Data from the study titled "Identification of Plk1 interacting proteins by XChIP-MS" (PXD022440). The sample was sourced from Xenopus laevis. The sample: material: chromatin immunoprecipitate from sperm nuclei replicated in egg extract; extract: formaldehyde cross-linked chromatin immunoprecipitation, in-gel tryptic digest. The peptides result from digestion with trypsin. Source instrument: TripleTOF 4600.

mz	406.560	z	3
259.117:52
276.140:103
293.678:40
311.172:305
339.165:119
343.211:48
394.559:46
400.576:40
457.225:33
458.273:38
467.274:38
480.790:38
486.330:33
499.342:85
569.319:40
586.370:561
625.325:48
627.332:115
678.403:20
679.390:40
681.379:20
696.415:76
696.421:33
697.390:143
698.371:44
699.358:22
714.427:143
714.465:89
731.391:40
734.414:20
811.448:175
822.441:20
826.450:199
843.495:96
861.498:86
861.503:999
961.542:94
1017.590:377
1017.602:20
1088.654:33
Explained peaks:
339.165,b4-H2O
343.211,internal SVR
480.790,y8(2+)
499.342,y4
586.370,y5
696.415,y6-H2O
714.427,y6
843.495,y7-H2O
861.498,y7
1017.590,y9
First choice: EAGVFQSVRPK (confidence 0.99)
PTMs: none
Monoisotopic mass: 1216.6564 Da
Backbone bonds with an ion: 6 of 10
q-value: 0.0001
Protein match: Cytochrome c oxidase subunit 6C (cox6c.S, Q6NTP3)
Position in protein: 67-77
Organism: Xenopus laevis
Measured neutral mass: 1216.658 Da
Order not shown by the fragments: E1-A2, V8-K11